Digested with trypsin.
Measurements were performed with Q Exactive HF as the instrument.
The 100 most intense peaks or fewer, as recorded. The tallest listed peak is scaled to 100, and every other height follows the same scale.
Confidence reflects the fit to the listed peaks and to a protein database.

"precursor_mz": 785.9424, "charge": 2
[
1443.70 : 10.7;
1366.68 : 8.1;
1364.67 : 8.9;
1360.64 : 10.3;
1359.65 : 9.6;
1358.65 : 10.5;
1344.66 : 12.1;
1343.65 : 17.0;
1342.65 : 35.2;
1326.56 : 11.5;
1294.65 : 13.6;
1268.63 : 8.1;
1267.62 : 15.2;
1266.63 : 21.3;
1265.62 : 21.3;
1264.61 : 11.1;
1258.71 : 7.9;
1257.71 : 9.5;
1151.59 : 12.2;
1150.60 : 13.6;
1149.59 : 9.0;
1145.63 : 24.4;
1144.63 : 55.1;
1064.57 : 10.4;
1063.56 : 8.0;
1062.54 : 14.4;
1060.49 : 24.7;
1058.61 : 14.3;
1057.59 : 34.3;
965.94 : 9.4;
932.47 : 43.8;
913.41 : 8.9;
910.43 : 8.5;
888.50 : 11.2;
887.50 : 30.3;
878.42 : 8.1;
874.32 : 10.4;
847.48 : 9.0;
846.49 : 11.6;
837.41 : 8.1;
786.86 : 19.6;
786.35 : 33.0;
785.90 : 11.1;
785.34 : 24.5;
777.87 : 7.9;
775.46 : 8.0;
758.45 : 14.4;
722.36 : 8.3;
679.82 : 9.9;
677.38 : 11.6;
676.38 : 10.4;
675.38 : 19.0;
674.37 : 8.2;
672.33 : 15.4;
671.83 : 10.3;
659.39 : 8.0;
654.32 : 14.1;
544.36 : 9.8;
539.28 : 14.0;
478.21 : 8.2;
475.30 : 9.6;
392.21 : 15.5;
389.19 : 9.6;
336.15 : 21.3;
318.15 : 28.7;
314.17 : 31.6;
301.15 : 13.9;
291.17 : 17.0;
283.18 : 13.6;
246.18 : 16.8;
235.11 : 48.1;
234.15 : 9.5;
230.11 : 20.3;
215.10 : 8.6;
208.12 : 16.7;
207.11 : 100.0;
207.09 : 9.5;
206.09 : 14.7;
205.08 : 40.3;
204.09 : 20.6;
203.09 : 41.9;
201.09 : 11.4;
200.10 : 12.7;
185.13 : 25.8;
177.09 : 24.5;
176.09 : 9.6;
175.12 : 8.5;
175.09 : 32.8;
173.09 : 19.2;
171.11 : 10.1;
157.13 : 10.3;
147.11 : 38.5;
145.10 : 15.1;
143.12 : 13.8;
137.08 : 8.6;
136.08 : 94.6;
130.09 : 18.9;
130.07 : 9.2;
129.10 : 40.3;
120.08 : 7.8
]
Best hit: LAELSGIEVDQIRK (prob. 0.99)
Modified residues: none; Chemical formula: C68H119N19O23; Calculated mass: 1569.8726 Da; Mass error: -1.5 ppm; Explained intensity: 20%; Order not shown by the fragments: L1-A2, G6-I7, Q11-R13
What each peak is:
y10 1144.63
y1-H2O 129.10
y1 147.11
y9 1057.59
b3 314.17
y7 887.50
b2 185.13
y10 iso1 1145.63
y1-NH3 130.09
y6 758.45
y7 iso1 888.50
a2 157.13
y4 544.36
y11 1257.71
y5 659.39
y11 iso1 1258.71